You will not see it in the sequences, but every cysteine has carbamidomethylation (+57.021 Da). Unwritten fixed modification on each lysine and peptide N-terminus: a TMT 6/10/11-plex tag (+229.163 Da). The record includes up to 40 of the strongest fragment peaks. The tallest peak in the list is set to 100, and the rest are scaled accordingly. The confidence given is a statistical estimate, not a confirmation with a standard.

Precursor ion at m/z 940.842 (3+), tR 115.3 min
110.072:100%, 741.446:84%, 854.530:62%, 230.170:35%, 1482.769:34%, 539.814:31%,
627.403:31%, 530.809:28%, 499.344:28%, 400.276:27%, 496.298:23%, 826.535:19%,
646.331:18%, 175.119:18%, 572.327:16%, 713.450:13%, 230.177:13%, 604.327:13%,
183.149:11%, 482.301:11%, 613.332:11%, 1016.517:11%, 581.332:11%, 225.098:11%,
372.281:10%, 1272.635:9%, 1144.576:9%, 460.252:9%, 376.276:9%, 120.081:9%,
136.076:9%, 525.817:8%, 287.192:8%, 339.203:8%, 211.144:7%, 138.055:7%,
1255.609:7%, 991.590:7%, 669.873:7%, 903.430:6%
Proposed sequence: GIVQNLHSM[Oxidation]LPIQQLQEWGVER
Estimated probability: 0.99
Could also be: n/a
Molecular formula: C122[13C]4H203N34[15N]O36S
Calculated monoisotopic mass: 2819.4955 Da
Share of listed intensity explained: 88%
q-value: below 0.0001
Precursor neutral mass: 2819.504 Da
Order not fixed by the main ion series: P11-I12, Q16-E17, G19-E21
Identified fragments: y1 (175.12), y4 (460.25), y5 (646.33), y7 (903.43), y8 (1016.52), y9 (1144.58), y10 (1272.64), y12 (1482.77), b1 (287.19), b2 (400.28), b3 (499.34), b4 (627.40), b5 (741.45), b6 (854.53), b7 (991.59), b7++ (496.30), b8++ (539.81), b9++ (613.33), b10++ (669.87), y10-NH3 (1255.61), b8-H2O++ (530.81), b9-H2O++ (604.33), a2 (372.28), a5 (713.45), a6 (826.54), int LP-CO (183.15), int LP (211.14), int HS (225.10), int PIQ (339.20), immonium H (110.07), intact tag (230.17)

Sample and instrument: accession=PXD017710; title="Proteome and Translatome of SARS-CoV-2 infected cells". The biological source of the sample is Homo sapiens. Sample conditions: run type: fraction series; material: cells; fraction: 7. The protein sample was treated with trypsin for digestion. How were the spectra acquired? On Q Exactive HF, using HCD.